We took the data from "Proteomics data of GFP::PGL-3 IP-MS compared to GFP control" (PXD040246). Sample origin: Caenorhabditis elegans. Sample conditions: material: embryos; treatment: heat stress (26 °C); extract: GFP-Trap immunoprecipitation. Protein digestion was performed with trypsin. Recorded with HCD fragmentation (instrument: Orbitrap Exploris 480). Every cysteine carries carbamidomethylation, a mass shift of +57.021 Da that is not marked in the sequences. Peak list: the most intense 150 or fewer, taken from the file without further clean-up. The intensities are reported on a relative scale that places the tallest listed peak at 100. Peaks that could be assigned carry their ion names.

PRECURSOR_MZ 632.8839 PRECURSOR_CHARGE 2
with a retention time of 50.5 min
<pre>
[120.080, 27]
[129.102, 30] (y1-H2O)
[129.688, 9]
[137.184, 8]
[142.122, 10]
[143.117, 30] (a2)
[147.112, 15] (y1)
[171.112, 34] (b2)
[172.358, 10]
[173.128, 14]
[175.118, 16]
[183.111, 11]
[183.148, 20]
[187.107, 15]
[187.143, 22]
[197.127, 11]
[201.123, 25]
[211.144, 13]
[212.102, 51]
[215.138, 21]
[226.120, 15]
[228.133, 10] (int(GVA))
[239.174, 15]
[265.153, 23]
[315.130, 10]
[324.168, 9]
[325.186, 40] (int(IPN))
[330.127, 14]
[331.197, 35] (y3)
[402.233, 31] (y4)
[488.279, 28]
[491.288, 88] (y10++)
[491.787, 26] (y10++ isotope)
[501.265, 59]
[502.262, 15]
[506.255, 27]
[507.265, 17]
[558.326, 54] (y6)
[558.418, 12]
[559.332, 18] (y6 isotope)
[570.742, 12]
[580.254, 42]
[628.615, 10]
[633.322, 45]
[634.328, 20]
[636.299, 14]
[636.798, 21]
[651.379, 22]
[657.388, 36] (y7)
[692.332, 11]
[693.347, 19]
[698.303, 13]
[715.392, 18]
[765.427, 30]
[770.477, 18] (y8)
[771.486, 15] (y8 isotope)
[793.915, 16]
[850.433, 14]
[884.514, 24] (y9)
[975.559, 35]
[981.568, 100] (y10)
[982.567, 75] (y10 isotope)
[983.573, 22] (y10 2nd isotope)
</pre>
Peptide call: GLIPNLVGVAPSK
Probability correct: 99%
Modified residues: none
Share of listed intensity explained: 45%
Cleavages seen: 9 of 12
From protein: Carrier protein (C2) (CELE_T09F3.2, G5EEG6)
Residues: 167-179
Species: Caenorhabditis elegans
Order not fixed by the main ion series: G1-L2, G8-V9, P11-S12